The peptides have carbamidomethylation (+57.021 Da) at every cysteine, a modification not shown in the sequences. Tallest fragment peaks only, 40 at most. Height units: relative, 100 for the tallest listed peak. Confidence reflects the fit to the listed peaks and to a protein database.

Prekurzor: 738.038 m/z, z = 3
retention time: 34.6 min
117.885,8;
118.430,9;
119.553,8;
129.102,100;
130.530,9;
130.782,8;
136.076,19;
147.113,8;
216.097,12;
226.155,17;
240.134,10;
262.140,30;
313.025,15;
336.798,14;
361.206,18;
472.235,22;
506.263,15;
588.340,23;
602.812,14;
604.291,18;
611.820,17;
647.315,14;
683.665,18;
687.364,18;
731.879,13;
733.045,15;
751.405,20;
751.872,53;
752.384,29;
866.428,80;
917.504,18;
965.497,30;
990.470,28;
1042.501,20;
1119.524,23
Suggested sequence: KPSTSSVTSDEKVDYVQVDK (prob. 0.99)
Modifications: none
Molecular formula: C94H154N24O37
Theoretical neutral mass: 2211.0907 Da
Explained intensity: 65%
Cleavages seen: 12 of 19
Protein match: GRB2-associated-binding protein 2 (GAB2, Q9UQC2)
Residues: 629-648
Protein's organism: Homo sapiens
Observed mass: 2211.092 Da
Assigned peaks:
ion	m/z
y1-H2O	129.102
y7	866.428
y8	965.497
y2	262.140
b10	990.470
b11	1119.524
y5	588.340
y4-NH3	472.235
y6	751.405
y19²⁺	1042.501
imm(Y)	136.076
y3	361.206
b7	687.364
b2	226.155
y10²⁺	611.820
KVDY internal	506.263
y10-H2O²⁺	602.812
y1	147.113

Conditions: Sample from Homo sapiens. Digest: trypsin. Ion dissociation was performed by HCD.